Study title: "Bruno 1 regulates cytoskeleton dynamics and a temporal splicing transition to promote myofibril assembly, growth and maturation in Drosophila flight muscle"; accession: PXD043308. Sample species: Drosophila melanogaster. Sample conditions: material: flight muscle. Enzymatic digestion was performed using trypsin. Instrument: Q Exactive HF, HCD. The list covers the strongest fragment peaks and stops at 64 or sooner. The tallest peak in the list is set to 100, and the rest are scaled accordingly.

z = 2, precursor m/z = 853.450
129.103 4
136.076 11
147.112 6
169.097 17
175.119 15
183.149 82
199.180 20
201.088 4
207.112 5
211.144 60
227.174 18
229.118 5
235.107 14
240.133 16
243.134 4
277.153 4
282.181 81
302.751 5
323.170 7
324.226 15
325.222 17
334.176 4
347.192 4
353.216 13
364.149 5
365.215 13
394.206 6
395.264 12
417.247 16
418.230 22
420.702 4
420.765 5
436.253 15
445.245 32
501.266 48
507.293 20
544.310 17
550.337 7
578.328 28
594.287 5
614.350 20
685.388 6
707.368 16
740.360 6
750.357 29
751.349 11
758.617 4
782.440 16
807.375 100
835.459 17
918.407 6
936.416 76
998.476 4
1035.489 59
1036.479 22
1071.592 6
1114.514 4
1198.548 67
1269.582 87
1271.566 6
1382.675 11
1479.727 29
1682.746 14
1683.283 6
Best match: LLPIAYVEGPNNSYR - 0.99
Mods: none; Matched intensity: 66%; Bonds covered: 9 of 14; Residues the ladder does not order: P10-Y14
Ion assignments: y1 at 175.119; y6 at 750.357; y7 at 807.375; y8 at 936.416; y9 at 1035.489; y10 at 1198.548; y11 at 1269.582; y12 at 1382.675; y13 at 1479.727; y13 2+ at 740.360; b2 at 227.174; b3 at 324.226; y8-H2O at 918.407; a2 at 199.180; LP-CO internal at 183.149; AY-CO internal at 207.112; LP internal at 211.144; VE internal at 229.118; AY internal at 235.107; PIA internal at 282.181; AYV internal at 334.176; LPIA internal at 395.264; PIAY internal at 445.245; PIAYV internal at 544.310; imm(Y) at 136.076